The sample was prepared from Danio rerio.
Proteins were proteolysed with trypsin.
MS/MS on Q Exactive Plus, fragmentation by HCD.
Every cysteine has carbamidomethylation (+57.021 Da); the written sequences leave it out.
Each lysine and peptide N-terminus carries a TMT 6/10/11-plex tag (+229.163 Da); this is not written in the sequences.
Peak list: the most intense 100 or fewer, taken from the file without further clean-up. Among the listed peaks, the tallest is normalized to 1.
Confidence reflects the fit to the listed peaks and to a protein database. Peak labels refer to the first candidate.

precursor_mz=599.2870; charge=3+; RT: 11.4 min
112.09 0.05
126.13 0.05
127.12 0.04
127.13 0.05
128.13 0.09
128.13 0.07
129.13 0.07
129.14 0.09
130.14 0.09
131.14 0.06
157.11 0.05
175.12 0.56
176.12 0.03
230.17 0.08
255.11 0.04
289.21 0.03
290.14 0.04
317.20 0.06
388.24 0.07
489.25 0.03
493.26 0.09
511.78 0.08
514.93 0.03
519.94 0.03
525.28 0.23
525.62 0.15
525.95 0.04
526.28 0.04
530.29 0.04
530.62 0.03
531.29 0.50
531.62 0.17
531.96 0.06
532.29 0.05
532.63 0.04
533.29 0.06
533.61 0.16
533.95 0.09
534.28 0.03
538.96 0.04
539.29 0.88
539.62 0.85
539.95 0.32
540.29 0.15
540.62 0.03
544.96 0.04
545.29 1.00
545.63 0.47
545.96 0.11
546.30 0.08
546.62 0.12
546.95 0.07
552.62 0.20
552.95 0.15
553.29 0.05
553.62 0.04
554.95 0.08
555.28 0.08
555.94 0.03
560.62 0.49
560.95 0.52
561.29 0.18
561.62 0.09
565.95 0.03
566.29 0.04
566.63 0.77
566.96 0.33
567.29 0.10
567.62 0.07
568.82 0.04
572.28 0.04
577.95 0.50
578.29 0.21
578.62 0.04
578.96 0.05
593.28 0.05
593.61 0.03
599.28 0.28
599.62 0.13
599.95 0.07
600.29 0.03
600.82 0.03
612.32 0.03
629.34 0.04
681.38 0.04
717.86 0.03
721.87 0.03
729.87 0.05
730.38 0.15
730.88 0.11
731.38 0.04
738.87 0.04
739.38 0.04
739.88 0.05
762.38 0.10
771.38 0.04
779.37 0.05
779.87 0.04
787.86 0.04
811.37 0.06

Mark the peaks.
mz,ion
175.12,y1 +R
290.14,y2 +D
317.20,b1 +S
388.24,b2 +A
629.34,b5 +PSG
811.37,b13²⁺
157.11,y1-H2O
612.32,y5-H3PO4
762.38,b13-H3PO4²⁺
289.21,a1
566.63,parent-H3PO4³⁺
577.95,parent-CH4SO³⁺
593.28,parent-H2O³⁺
599.28,parent³⁺
112.09,imm(R-NH3)
230.17,intact tag
126.13,reporter
127.12,reporter
127.13,reporter
128.13,reporter
128.13,reporter
129.13,reporter
129.14,reporter
130.14,reporter
131.14,reporter
176.12,y1 iso1
566.96,parent-H3PO4³⁺ iso1
567.29,parent-H3PO4³⁺ iso2
567.62,parent-H3PO4³⁺ iso3
578.29,parent-CH4SO³⁺ iso1
578.62,parent-CH4SO³⁺ iso2
578.96,parent-CH4SO³⁺ iso3
593.61,parent-H2O³⁺ iso1
599.62,parent³⁺ iso1
599.95,parent³⁺ iso2
600.29,parent³⁺ iso3

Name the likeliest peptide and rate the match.
SAPSGPM[Oxidation]GRPS[Phospho]RDR
Certainty: almost certain

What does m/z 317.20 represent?
m/z 317.20 is assigned as b1, that is, the first residue (S), charge 1+.

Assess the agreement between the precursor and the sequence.
By calculation the m/z is 599.2873, which means an error of -0.4 ppm.